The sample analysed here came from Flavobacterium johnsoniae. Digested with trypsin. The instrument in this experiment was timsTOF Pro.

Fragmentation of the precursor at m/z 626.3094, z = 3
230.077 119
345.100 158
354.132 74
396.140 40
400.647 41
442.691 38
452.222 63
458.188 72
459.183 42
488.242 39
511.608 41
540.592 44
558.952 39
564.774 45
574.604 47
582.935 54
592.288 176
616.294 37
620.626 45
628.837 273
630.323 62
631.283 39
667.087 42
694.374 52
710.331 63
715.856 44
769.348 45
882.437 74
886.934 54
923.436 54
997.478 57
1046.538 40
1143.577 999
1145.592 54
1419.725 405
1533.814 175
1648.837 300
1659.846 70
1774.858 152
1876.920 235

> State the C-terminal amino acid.
The residue is lysine (K).

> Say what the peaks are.
y6 = 710.331; y8++ +HK = 488.242; y9 +A = 1046.538; y10 +P = 1143.577; y11++ +I = 628.837; y12 +Y = 1419.725; y13+++ +I = 511.608; b2 +ND = 230.077; b3 +D = 345.100; b4 +I = 458.188; precursor-NH3+++ = 620.626; internal-AHKD = 452.222

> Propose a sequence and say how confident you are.
NDDIYIPAHKDGYEVK
Confidence: confident, 99%